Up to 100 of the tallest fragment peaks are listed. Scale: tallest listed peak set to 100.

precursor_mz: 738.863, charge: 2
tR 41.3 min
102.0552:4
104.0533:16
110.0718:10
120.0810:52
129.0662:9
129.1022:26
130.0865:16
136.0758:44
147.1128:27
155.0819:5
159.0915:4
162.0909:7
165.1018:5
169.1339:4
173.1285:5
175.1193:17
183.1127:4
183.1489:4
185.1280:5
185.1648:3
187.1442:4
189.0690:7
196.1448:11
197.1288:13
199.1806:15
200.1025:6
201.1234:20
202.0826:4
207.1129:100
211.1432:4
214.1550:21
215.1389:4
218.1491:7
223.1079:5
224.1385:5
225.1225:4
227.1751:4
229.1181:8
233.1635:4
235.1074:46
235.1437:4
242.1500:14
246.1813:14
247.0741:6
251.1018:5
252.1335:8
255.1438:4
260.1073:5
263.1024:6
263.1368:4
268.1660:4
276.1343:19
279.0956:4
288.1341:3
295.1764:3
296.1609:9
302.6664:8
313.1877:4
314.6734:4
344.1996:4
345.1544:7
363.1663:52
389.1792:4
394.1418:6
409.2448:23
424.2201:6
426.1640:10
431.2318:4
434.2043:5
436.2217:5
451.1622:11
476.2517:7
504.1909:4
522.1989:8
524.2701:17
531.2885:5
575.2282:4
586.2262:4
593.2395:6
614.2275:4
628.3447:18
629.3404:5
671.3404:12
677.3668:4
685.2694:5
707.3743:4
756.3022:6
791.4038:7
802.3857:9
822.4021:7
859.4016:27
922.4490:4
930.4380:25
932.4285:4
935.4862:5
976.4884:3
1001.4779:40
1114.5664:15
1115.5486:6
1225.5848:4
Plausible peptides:
#1 SFQIAAGMFDYVK	near certain, 99%
Modifications: none
Molecular formula: C69H101N15O19S
Calculated mass: 1475.7119 Da
Intensity explained: 66%
Backbone bonds with an ion: 11 of 12
Neutral mass: 1475.711 Da
Peak assignments: 104.05 -> immonium M, 120.08 -> immonium F, 129.07 -> int(AG), 129.10 -> y_1-H2O+, 130.09 -> y_1-NH3+, 136.08 -> immonium Y, 147.11 -> y_1+, 185.13 -> int(IA), 189.07 -> int(GM), 200.10 -> int(AAG), 207.11 -> a_2+, 214.16 -> int(QI-CO), 235.11 -> b_2+, 235.14 -> int(YV-CO), 242.15 -> int(QI), 246.18 -> y_2+, 251.10 -> int(DY-CO), 260.11 -> int(AGM), 263.10 -> int(FD), 263.14 -> int(YV), 276.13 -> int(FQ), 279.10 -> int(DY), 313.19 -> int(QIA), 345.15 -> b_3-H2O+, 363.17 -> b_3+, 394.14 -> int(MFD), 409.24 -> y_3+, 426.16 -> int(FDY), 451.16 -> int(GMFD), 476.25 -> b_4+, 524.27 -> y_4+, 671.34 -> y_5+, 802.39 -> y_6+, 859.40 -> y_7+, 930.44 -> y_8+, 1001.48 -> y_9+, 1114.57 -> y_10+, 1225.58 -> y_11-NH3+

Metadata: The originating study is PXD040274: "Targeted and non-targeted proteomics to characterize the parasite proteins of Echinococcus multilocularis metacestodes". The sample under study is from Echinococcus multilocularis. The sample: material: metacestode vesicle tissue; method: nanoLC C18, Q Exactive, data-dependent label-free. Protease used: trypsin. Fragmentation by HCD.